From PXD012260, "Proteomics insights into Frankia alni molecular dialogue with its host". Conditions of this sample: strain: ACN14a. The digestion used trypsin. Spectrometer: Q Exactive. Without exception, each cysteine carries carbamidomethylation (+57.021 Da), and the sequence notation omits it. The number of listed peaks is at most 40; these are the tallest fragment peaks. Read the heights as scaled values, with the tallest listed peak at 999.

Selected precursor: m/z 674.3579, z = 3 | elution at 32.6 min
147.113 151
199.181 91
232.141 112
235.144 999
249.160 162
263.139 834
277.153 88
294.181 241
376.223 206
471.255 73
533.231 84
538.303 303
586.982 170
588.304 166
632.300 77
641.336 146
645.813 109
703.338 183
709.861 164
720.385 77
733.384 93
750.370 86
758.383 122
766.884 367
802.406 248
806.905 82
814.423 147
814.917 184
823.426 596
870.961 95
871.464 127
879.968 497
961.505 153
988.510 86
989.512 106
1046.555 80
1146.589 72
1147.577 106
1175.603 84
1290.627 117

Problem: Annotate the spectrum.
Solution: y1 = 147.113 | y2 = 294.181 | y4 = 538.303 | y9 = 1046.555 | y10 = 1175.603 | y10(2+) = 588.304 | y11 = 1290.627 | y11(2+) = 645.813 | y12(2+) = 709.861 | y13(2+) = 766.884 | y14(2+) = 823.426 | y15(2+) = 879.968 | y15(3+) = 586.982 | y16(2+) = 961.505 | y16(3+) = 641.336 | b2 = 263.139 | b3 = 376.223 | y2-17 = 277.153 | y14-18(2+) = 814.423 | y14-17(2+) = 814.917 | y15-18(2+) = 870.961 | b13-18(2+) = 733.384 | a2 = 235.144 | int(LNKD) = 471.255 | y15-18(2+) 13C = 871.464

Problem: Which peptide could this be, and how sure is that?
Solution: VYILNKDEGGRHTPFFK (secure)